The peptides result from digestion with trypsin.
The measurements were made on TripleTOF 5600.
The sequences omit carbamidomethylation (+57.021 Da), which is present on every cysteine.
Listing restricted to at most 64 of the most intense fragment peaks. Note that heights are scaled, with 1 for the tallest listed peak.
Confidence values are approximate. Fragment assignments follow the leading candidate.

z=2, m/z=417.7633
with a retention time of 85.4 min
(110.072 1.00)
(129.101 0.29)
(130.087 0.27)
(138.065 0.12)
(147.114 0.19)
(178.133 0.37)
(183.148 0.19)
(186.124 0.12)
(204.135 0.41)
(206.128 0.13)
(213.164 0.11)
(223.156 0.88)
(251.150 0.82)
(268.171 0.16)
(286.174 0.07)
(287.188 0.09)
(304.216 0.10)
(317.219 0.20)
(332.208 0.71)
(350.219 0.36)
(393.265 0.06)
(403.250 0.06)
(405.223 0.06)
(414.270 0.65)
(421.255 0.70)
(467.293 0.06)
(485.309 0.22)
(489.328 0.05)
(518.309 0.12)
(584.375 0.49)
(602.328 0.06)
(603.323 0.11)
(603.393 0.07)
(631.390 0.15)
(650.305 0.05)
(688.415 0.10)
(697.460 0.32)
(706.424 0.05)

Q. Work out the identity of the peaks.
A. [(147.114, "y1"), (204.135, "y2"), (317.219, "y3"), (414.270, "y4"), (485.309, "y5"), (584.375, "y6"), (697.460, "y7"), (251.150, "b2"), (350.219, "b3"), (421.255, "b4"), (518.309, "b5"), (631.390, "b6"), (688.415, "b7"), (129.101, "y1-H2O"), (130.087, "y1-NH3"), (186.124, "y2-H2O"), (332.208, "b3-H2O"), (403.250, "b4-H2O"), (223.156, "a2"), (110.072, "imm(H)")]

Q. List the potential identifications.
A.
1) HLVAPLGK - very strong

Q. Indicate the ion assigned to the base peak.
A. The m/z 110.072 peak is imm(H), meaning the immonium ion of histidine.